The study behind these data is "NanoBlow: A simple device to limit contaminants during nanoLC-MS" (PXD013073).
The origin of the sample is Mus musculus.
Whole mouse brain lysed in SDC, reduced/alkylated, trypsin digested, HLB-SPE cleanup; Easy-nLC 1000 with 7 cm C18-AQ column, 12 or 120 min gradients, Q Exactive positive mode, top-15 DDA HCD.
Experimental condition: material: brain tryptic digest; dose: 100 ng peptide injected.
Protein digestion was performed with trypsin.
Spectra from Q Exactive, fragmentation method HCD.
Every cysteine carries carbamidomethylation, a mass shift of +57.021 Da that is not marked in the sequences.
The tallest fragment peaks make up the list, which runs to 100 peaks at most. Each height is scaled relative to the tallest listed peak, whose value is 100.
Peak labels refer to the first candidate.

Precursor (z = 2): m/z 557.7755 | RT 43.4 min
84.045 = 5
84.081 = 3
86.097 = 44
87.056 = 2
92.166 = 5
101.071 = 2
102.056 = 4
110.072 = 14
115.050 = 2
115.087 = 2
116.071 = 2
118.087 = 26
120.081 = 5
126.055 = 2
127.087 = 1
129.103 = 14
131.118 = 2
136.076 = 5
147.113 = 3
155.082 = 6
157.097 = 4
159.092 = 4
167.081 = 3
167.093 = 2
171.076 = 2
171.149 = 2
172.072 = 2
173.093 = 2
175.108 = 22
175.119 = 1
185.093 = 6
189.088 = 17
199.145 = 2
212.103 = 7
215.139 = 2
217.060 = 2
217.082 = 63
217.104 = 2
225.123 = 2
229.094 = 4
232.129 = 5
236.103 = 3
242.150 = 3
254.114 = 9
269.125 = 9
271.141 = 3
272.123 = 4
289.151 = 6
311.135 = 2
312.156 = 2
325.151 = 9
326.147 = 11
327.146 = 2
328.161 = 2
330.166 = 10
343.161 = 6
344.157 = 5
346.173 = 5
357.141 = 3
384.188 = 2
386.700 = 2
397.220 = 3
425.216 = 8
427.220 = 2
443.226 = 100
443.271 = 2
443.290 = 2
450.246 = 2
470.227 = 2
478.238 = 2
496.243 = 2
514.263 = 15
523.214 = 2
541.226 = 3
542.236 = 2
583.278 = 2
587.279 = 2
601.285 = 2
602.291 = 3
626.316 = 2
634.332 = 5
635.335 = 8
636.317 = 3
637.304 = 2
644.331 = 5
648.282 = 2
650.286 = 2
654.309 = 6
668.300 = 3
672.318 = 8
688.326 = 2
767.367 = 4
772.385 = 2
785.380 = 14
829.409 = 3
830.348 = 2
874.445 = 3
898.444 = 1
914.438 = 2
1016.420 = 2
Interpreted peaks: y1 +V = 118.09 | y2 +G = 175.11 | y3 +G = 232.13 | y4 +G = 289.15 | y5 +G = 346.17 | y6 +P = 443.23 | y7 +A = 514.26 | y9 +SS = 688.33 | y10 +P = 785.38 | b2 +SE = 217.08 | b3 +L = 330.17 | b4 +P = 427.22 | b6 +SS = 601.29 | b7 +A = 672.32 | y2-H2O = 157.10 | y4-H2O = 271.14 | y10-H2O = 767.37 | b3-H2O = 312.16 | b5-H2O = 496.24 | b6-H2O = 583.28 | b7-H2O = 654.31 | a2 = 189.09 | int. GG-CO = 87.06 | int. GG = 115.05 | int. PG-CO = 127.09 | int. PG = 155.08 | int. PS-H2O = 167.08 | int. GGG = 172.07 | int. PS = 185.09 | int. PGG = 212.10 | int. GGGG = 229.09 | int. PSS-H2O = 254.11 | int. PGGG = 269.13 | int. PSS = 272.12 | int. PGGGG = 326.15 | int. PSSA = 343.16 | imm E-H2O = 84.05 | imm L/I = 86.10 | imm E = 102.06
Likeliest peptide: SELPSSAPGGGGV (confidence 99%)
PTMs: none
Elemental formula: C46H75N13O19
Monoisotopic mass: 1113.5302 Da
From protein: FXYD domain-containing ion transport regulator 7 (Fxyd7, P59648)
Location: 68-80
Observed mass: 1113.536 Da
Order not shown by the fragments: S1-E2